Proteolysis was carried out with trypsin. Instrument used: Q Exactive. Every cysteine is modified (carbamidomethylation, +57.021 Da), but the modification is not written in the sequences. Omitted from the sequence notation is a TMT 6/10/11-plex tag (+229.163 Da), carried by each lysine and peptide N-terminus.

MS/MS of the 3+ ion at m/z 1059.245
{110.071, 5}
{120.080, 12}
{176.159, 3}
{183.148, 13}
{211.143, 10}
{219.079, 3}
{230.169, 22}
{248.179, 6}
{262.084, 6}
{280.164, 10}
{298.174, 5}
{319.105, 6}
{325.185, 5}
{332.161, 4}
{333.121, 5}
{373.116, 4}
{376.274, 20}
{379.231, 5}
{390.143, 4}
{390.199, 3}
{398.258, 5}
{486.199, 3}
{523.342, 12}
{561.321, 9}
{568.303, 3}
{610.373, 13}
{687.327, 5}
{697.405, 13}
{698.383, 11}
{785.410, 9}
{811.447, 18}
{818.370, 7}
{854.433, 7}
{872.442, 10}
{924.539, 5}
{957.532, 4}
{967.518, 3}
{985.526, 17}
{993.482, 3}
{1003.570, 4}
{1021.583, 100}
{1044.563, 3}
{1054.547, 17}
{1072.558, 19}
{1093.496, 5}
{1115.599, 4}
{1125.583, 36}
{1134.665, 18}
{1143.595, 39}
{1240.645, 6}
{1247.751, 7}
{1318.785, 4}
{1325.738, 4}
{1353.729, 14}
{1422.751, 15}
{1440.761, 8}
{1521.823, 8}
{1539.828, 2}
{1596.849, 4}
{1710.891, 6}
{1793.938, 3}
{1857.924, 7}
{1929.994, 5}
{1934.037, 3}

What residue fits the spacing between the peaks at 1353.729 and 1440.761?
The difference is 87.032, which corresponds to serine (S), residue mass 87.032.

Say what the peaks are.
* 376.274 = y1 +K
* 523.342 = y2 +F
* 610.373 = y3 +S
* 697.405 = y4 +S
* 811.447 = y5 +N
* 924.539 = y6 +L
* 1021.583 = y7 +P
* 1134.665 = y8 +L
* 1247.751 = y9 +L
* 1318.785 = y10 +A
* 398.258 = b2 +PA
* 561.321 = b3 +Y
* 698.383 = b4 +H
* 785.410 = b5 +S
* 872.442 = b6 +S
* 985.526 = b7 +L
* 1072.558 = b8 +S
* 1143.595 = b9 +A
* 1240.645 = b10 +P
* 1353.729 = b11 +L
* 1440.761 = b12 +S
* 1539.828 = b13 +V
* 1596.849 = b14 +G
* 1710.891 = b15 +N
* 1857.924 = b16 +M[+15.9949]
* 1003.570 = y7-H2O
* 854.433 = b6-H2O
* 967.518 = b7-H2O
* 1054.547 = b8-H2O
* 1125.583 = b9-H2O
* 1422.751 = b12-H2O
* 1521.823 = b13-H2O
* 1793.938 = b16-CH4SO
* 957.532 = a7
* 1044.563 = a8
* 1115.599 = a9
* 1325.738 = a11
* 183.148 = internal PL-CO
* 211.143 = internal PL
* 219.079 = internal M[+15.9949]A
* 262.084 = internal NM[+15.9949]
* 280.164 = internal PLS-H2O
* 298.174 = internal PLS
* 319.105 = internal GNM[+15.9949]
* 325.185 = internal PLN
* 332.161 = internal M[+15.9949]AL
* 333.121 = internal NM[+15.9949]A
* 390.143 = internal GNM[+15.9949]A
* 568.303 = internal PLSVGN
* 110.071 = imm(H)
* 120.080 = imm(F)
* 230.169 = tag ion

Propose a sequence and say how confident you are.
PAYHSSLSAPLSVGNM[+15.9949]ALLPLNSSFK - 0.98

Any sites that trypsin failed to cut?
Zero missed sites.

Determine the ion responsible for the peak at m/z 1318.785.
The ion y10 accounts for m/z 1318.785: the last 10 residues (ALLPLNSSFK), charge 1+.